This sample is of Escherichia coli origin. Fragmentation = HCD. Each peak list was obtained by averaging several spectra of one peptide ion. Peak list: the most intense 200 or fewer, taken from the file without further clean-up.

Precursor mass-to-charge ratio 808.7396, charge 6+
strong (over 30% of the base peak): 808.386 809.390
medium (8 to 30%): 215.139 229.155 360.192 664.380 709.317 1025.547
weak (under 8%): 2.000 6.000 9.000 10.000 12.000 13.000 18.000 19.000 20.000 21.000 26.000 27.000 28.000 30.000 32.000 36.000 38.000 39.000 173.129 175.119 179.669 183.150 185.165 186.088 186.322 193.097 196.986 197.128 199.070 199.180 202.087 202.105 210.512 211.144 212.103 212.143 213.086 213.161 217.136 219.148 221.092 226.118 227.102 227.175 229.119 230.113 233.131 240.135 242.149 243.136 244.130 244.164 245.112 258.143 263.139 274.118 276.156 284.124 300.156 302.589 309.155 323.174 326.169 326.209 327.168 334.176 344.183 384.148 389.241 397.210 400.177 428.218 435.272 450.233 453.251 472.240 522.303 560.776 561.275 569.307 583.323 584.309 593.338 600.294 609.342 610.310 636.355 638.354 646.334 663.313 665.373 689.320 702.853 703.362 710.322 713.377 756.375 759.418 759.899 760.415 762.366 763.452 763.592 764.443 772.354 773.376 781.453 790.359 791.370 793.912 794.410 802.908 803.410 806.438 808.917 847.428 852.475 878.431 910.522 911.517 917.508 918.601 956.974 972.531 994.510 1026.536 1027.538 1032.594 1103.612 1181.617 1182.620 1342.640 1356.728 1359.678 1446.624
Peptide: LQEHFTVHQVAN(deam)LSPQTVEQN(deam)AAIFAEAEGLLGSNENVDAALLEK, probability 50% or LQEHFTVHQVANLSPQTVEQN(deam)AAIFAEAEGLLGSN(deam)ENVDAALLEK, probability 30% or LQEHFTVHQVAN(deam)LSPQTVEQNAAIFAEAEGLLGSN(deam)ENVDAALLEK, probability 5% or none of these, probability 15%
These differ only in where the modification sits.
Annotated peaks, assuming the first: 276.156 -> y2; 389.241 -> y3; 759.418 -> y7; 972.531 -> y9; 1359.678 -> y13; 242.149 -> b2; 756.375 -> b6; 428.218 -> b7 2+; 560.776 -> b9 2+; 610.310 -> b10 2+; 759.899 -> b13 2+; 803.410 -> b14 2+; 1182.620 -> b33 3+; 258.143 -> y2-H2O; 1342.640 -> y13-NH3; 794.410 -> b14-H2O 2+; 561.275 -> b9 2+ iso1; 760.415 -> y7 iso1